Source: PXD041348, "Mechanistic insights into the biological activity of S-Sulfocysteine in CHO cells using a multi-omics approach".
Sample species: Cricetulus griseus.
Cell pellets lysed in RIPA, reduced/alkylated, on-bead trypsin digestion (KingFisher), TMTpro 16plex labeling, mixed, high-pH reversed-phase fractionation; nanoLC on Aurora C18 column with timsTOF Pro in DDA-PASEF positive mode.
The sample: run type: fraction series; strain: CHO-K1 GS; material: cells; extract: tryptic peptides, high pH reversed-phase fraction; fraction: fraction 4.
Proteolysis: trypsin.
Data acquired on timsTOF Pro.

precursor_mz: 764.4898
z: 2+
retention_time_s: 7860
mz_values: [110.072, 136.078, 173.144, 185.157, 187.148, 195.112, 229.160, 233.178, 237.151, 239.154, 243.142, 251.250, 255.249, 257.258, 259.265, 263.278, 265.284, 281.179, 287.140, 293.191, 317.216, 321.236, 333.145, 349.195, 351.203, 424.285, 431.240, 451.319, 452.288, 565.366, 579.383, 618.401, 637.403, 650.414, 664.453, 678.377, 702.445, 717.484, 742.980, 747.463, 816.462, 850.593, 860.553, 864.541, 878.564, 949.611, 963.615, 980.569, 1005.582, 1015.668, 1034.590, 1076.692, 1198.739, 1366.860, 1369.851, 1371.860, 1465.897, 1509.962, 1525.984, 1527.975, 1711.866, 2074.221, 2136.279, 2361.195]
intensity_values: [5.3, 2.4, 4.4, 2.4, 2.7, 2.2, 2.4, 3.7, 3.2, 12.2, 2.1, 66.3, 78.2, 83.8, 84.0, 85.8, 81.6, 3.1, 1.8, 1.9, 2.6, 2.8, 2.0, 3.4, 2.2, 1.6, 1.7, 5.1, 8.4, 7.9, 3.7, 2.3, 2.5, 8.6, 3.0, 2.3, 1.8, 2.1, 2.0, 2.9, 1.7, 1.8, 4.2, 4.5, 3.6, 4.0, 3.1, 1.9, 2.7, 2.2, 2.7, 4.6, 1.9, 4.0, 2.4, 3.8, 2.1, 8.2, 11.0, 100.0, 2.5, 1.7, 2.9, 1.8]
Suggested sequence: [TMTpro]-FLVTLAQK[TMTpro]
Conf.: fairly high
Modified residues: a TMTpro tag on the N-terminus and a TMTpro tag on K8; Intensity explained: 21%; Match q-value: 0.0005; Residues the ladder does not order: T4-L5
Ion assignments: 424.285 a1, 451.319 y1, 452.288 b1, 565.366 b2, 579.383 y2, 650.414 y3, 747.463 b4-18, 860.553 b5-18, 864.541 y5, 878.564 b5, 949.611 b6, 963.615 y6, 1076.692 y7, 1527.975 parent